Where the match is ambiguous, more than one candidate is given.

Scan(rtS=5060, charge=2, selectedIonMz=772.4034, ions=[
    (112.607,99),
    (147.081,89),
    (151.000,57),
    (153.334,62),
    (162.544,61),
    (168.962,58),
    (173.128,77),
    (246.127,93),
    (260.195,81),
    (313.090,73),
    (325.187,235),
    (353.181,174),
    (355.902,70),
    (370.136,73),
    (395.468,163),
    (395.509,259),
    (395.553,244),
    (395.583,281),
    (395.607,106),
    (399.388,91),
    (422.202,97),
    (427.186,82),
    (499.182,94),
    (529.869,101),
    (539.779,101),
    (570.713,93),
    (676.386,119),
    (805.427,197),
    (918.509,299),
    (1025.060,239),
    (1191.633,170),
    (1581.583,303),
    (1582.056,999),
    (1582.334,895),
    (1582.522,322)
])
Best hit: [Gln->pyro-Glu]-QAAVC[Carbamidomethyl]LLESDLTLK
Assignment confidence: 0.90
PTMs: cyclisation to pyroglutamate on the N-terminus and carbamidomethylation on C5; Calculated mass: 1542.7963 Da; Mass error: -2.7 ppm; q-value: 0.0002; Residues whose order the peaks leave open: Q1-V4, C5-L6, S9-T12, L13-K14
Identified fragments: 260.195: y2, 325.187: a4, 353.181: b4, 676.386: y6, 805.427: y7, 918.509: y8, 1191.633: y10

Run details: The sample material stems from Schistosoma mansoni. Experimental condition: material: esophageal fragment of adult worm; time: adult, 45 days after mouse infection. Proteins were proteolysed with trypsin. Spectra were acquired on Q Exactive HF.